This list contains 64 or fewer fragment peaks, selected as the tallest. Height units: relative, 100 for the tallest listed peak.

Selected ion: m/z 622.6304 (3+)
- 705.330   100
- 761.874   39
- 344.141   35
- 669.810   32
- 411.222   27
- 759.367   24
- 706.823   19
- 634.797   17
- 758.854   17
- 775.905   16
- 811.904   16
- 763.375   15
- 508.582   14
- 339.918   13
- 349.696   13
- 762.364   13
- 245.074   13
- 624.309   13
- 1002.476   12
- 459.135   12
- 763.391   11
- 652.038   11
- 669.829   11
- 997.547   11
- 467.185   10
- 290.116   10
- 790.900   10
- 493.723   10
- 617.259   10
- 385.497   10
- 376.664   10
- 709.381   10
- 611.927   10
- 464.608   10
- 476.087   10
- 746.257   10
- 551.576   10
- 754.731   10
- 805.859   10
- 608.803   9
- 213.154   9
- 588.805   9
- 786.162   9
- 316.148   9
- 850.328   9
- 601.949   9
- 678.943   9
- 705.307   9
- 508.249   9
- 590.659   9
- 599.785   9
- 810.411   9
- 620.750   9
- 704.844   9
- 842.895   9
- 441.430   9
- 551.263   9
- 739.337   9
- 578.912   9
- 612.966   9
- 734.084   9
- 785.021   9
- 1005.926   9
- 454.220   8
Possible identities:
* EDVIAATFNMERNEAR 90%
Calculated mass: 1864.8738 Da; Precursor mass error: -2.4 ppm; Bonds covered: 4 of 15; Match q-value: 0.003; Protein: Legumin A-like (LOC101489278, A0A1S2XSB9); Measured neutral mass: 1864.869 Da; Termini: one end was not made by the enzyme
Fragment matches: 245.074 -> b2; 316.148 -> a3; 344.141 -> b3; 508.249 -> y13³⁺; 508.582 -> y13³⁺ M+1; 669.810 -> y11²⁺; 705.330 -> y12²⁺; 761.874 -> y13²⁺

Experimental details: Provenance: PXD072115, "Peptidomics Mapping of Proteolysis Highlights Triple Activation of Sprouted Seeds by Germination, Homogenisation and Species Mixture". The instrument in this experiment was timsTOF Pro.